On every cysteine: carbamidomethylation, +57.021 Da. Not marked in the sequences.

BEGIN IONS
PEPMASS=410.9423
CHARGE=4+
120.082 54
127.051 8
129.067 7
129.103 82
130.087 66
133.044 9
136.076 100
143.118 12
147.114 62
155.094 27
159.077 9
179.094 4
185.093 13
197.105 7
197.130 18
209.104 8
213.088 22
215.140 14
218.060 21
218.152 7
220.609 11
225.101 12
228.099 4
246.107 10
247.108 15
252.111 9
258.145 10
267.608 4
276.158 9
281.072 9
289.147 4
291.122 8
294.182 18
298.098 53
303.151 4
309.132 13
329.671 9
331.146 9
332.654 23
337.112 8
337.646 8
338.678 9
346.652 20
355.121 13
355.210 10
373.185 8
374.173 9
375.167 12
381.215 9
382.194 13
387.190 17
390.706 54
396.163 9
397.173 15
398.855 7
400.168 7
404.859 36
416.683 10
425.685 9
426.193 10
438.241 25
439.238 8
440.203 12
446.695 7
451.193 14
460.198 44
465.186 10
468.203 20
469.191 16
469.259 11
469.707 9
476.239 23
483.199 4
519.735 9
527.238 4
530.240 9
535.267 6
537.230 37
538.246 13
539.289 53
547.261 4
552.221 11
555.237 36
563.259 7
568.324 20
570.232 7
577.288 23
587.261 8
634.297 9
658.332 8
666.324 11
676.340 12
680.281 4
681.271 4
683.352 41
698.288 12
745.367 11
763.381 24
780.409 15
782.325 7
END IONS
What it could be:
#1 GNHSSSQYPDVNHAK (99%)
Modified residues: none
Precursor mass error: +3.8 ppm
Explained intensity: 39%
Backbone bonds with an ion: 12 of 14
Interpreted peaks: 129.103: y_1-H2O; 130.087: y_1-NH3; 136.076: Y immonium; 147.114: y_1; 218.152: y_2; 291.122: b_3-H2O; 309.132: b_3; 355.210: y_3; 382.194: y_7-NH3 2+; 390.706: y_7 2+; 396.163: b_4; 465.186: b_5-H2O; 469.259: y_4; 483.199: b_5; 537.230: b_10 2+; 552.221: b_6-H2O; 563.259: int. PDVNH; 568.324: y_5; 570.232: b_6; 634.297: int. PDVNHA; 666.324: y_6-NH3; 680.281: b_7-H2O; 681.271: b_7-NH3; 683.352: y_6; 698.288: b_7; 763.381: y_7-NH3; 780.409: y_7

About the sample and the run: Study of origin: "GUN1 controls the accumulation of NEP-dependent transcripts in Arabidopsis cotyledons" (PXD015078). The origin of the sample is Arabidopsis thaliana. Recorded for this sample: strain: Col-0; genotype: wild type; material: seedlings (cotyledons); treatment: lincomycin; time: 6 days after sowing; extract: soluble protein fraction. Proteins were subjected to digestion with trypsin. Acquired on Q Exactive.